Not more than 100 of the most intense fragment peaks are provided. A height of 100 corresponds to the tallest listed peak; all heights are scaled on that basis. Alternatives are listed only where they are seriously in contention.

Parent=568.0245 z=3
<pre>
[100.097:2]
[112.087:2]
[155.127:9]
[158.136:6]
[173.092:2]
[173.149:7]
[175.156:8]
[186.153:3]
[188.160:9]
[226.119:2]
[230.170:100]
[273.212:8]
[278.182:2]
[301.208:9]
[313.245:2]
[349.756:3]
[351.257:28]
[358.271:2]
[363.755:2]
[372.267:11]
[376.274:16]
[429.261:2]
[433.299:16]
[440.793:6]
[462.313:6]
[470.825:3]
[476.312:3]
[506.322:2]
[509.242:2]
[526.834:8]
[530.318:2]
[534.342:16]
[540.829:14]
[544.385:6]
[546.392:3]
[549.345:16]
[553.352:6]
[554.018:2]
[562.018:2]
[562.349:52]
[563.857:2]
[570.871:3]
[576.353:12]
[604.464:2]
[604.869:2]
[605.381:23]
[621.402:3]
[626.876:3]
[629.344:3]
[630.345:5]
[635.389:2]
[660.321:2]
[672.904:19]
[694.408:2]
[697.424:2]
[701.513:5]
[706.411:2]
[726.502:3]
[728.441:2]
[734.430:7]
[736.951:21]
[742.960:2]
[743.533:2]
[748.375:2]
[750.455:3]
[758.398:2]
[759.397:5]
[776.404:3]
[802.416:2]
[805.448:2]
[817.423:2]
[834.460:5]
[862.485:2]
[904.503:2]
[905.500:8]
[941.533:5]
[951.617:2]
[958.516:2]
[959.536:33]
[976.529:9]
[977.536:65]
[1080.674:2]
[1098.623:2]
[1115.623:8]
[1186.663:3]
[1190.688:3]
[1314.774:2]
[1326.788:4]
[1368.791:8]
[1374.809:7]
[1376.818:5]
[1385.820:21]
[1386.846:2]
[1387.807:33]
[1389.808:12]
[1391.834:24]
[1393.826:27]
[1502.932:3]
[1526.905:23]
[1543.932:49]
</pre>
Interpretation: [TMT6plex]-K[TMT6plex]RPGAEATGK[TMT6plex]
Confidence in the match: secure, 99%
Alternatives: -
Mods: a TMT 6/10/11-plex tag on the N-terminus, a TMT 6/10/11-plex tag on K1 and a TMT 6/10/11-plex tag on K10; Precursor error: +0.6 ppm; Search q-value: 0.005; Source protein: Ephrin type-B receptor 4 (EPHB4, P54760); Organism: Homo sapiens; Observed mass: 1701.052 Da; Residues the ladder does not order: none
Fragment matches: imm R-NH3 = 112.087; int PGA = 226.119; tag ion = 230.170; b2-NH3^2+ = 363.755; b2^2+ = 372.267; y1 = 376.274; y2 = 433.299; b4-NH3^2+ = 440.793; b5-NH3^2+ = 476.312; y3 = 534.342; b6-NH3^2+ = 540.829; b6^2+ = 549.345; p-H2O^3+ = 562.018; p-NH3^3+ = 562.349; b7-NH3^2+ = 576.353; y4 = 605.381; b8-NH3^2+ = 626.876; b8^2+ = 635.389; b2-NH3 = 726.502; y5 = 734.430; b2 = 743.533; y6 = 805.448; y7 = 862.485; y8-H2O = 941.533; b5-NH3 = 951.617; y8 = 959.536; b6-NH3 = 1080.674; y9-NH3 = 1098.623; y9 = 1115.623; b9 = 1326.788

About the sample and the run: Sampled organism(s): Homo sapiens. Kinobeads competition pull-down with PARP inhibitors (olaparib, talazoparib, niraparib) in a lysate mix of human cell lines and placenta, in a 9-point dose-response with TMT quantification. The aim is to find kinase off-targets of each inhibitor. Recorded for this sample: material: lysate mix of HEK293, K-562, HepG2 cells and placenta; method: kinobeads pull-down, TMT labelled. The peptides result from digestion with trypsin.